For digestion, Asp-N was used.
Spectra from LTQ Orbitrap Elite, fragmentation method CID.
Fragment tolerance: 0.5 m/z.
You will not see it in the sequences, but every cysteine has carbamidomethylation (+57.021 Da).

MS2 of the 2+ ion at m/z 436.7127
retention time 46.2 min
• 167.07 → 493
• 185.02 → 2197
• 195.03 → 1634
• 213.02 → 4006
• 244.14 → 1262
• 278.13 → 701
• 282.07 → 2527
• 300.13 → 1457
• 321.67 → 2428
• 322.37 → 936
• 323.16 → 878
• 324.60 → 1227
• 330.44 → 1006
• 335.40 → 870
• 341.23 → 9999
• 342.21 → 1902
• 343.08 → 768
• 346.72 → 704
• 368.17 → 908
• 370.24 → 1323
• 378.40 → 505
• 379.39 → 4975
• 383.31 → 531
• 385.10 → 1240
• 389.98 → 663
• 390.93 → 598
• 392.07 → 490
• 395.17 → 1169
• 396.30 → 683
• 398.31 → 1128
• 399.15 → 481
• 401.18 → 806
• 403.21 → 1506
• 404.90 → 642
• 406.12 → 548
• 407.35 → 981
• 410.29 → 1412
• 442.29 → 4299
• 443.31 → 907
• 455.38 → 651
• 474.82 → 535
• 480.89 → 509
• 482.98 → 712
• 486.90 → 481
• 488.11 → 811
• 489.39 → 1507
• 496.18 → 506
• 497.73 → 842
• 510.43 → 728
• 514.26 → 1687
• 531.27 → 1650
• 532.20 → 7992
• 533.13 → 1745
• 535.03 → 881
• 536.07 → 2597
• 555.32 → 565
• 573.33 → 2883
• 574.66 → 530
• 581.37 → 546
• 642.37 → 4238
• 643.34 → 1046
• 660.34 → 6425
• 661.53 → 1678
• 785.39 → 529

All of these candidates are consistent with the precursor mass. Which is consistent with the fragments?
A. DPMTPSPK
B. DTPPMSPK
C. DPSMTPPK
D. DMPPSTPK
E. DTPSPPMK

Choice C, DPSMTPPK. Matching b and y ions: 5 for A, 2 for B, 10 for C, 2 for D and 4 for E.

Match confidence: confident, 99%
Fragment matches: 244.14 y2, 341.23 y3, 442.29 y4, 573.33 y5, 660.34 y6, 379.39 y7^2, 213.02 b2, 300.13 b3, 532.20 b5, 555.32 y5-H2O, 195.03 b2-H2O, 282.07 b3-H2O, 514.26 b5-H2O, 185.02 a2, 403.21 a4, 443.31 y4 isotope, 533.13 b5 isotope, 661.53 y6 isotope